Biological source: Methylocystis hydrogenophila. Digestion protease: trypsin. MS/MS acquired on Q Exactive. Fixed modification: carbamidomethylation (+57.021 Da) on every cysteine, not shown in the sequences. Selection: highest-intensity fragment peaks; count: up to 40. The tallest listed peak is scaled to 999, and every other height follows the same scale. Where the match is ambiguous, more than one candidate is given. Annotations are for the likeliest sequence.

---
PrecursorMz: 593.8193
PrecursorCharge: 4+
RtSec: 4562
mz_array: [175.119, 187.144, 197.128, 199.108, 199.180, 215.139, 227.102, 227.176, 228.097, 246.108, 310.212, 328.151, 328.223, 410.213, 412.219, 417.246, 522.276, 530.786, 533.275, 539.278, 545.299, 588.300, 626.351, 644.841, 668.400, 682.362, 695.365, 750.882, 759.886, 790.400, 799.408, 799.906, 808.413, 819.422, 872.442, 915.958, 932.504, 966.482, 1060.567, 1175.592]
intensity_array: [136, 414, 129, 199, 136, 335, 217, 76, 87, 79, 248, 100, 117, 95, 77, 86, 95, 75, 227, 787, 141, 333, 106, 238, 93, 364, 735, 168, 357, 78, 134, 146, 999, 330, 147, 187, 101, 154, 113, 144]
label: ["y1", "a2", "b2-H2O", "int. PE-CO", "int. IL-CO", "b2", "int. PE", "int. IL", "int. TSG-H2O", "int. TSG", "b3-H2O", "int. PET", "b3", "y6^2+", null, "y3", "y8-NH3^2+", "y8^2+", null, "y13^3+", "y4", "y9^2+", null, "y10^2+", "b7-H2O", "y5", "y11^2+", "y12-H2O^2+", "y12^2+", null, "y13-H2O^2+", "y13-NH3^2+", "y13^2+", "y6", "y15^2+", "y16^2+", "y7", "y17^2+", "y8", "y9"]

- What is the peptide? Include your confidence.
  ITILTSGAPETIDQIHHQLER
Probability correct: 99%
Competing matches: nothing close

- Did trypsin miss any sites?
  No.

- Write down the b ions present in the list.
  b2 and b3.

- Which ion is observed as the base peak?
  m/z 808.413: y13^2+, the last 13 residues (PETIDQIHHQLER), charge 2+.